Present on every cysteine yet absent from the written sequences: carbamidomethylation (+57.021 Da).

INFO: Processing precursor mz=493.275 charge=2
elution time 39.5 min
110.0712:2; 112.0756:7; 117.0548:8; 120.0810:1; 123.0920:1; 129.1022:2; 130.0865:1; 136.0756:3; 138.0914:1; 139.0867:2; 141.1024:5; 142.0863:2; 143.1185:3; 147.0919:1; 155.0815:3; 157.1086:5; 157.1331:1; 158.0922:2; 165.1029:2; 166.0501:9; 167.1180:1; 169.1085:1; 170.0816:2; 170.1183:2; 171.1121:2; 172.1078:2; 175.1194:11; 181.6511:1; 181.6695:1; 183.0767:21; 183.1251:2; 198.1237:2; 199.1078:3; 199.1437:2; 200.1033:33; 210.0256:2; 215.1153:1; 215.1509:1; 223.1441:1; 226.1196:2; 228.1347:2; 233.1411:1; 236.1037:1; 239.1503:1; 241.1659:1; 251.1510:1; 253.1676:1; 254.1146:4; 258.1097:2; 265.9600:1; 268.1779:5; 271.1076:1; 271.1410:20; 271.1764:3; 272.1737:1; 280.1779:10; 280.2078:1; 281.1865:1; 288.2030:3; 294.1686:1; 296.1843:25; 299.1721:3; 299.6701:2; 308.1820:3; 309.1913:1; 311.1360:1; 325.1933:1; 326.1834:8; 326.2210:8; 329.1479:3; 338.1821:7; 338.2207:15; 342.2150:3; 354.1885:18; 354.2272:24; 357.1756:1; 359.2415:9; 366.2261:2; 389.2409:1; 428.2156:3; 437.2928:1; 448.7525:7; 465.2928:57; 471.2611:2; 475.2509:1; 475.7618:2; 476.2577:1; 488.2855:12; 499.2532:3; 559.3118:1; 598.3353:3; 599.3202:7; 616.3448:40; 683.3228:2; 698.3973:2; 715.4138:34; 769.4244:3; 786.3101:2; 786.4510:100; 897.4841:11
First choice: AQAVQEALR
Match probability: 0.99
Calculated monoisotopic mass: 984.5352 Da
Share of listed intensity explained: 55%
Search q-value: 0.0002
Order not fixed by the main ion series: A1-Q2
Ions assigned:
143.1185 → internal-AV-CO
157.1086 → y1-H2O
158.0922 → y1-NH3
171.1121 → internal-AV
172.1078 → a2
175.1194 → y1
183.0767 → b2-NH3
200.1033 → b2
228.1347 → internal-VQ
254.1146 → b3-NH3
258.1097 → internal-QE
271.1410 → b3
271.1764 → y2-NH3
288.2030 → y2
299.1721 → internal-QAV
299.6701 → y5-H2O(2+)
311.1360 → internal-QEA-H2O
329.1479 → internal-QEA
342.2150 → y3-NH3
357.1756 → internal-VQE
359.2415 → y3
428.2156 → internal-AVQE
448.7525 → y8-H2O(2+)
471.2611 → y4-NH3
488.2855 → y4
598.3353 → y5-H2O
599.3202 → y5-NH3
616.3448 → y5
715.4138 → y6
769.4244 → y7-NH3
786.4510 → y7
897.4841 → y8-NH3

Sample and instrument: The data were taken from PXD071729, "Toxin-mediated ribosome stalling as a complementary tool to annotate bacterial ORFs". The origin of the sample is Mycobacterium tuberculosis H37Rv. The sample was digested using trypsin. The instrument in this experiment was Orbitrap Eclipse.